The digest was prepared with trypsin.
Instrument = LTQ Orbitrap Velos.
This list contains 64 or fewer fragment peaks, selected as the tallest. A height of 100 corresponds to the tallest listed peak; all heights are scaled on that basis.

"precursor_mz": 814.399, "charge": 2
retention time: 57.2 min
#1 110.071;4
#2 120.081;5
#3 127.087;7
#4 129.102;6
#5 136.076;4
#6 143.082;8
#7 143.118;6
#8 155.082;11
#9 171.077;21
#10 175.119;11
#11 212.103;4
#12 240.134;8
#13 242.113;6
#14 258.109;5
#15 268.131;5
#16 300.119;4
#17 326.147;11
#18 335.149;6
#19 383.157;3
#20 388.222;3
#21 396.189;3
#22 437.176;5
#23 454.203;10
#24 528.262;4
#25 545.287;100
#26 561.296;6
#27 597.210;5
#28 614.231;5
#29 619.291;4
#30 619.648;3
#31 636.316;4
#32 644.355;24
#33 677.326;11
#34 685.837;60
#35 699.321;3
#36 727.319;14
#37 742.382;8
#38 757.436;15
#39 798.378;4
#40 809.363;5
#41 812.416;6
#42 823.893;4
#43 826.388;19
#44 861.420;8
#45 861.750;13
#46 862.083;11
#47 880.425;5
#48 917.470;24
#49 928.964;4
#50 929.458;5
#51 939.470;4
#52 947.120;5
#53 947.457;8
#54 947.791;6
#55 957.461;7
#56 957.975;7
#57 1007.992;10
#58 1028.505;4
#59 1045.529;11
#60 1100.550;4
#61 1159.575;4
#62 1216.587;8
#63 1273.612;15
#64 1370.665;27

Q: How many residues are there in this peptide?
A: Residue count: 14.

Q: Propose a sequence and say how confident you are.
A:
- (carb)-TLPGGNQC(cam)IVPIC(cam)R (very likely)

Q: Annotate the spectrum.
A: {"545.287": "y_4", "685.837": "y_12++", "1370.665": "y_12", "644.355": "y_5", "917.470": "y_7", "1273.612": "y_11", "757.436": "y_6", "155.082": "int. PG", "175.119": "y_1", "1045.529": "y_8", "326.147": "int. PGGN", "677.326": "y_12-NH3++", "454.203": "int. PGGNQ", "240.134": "b_2-H2O", "1216.587": "y_10", "742.382": "y_13++", "127.087": "int. PG-CO", "335.149": "y_2", "614.231": "int. PGGNQC(cam)", "1159.575": "y_9", "1028.505": "y_8-NH3", "528.262": "y_4-NH3", "212.103": "int. PGG"}

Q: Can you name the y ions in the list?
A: y1, y2, y4, y5, y6, y7, y8, y9, y10, y11, y12 and y13.

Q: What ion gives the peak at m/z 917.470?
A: m/z 917.470 is identified as y_7, representing the last 7 residues (CIVPICR), charge 1+.

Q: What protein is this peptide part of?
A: Fibrillin-1 (Fbn1, Q61554), residues 73 to 86 (not unique: other genes encoding it, 1).

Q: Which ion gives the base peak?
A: Ion: y_4. m/z: 545.287. Corresponds to the last 4 residues (PICR), charge 1+.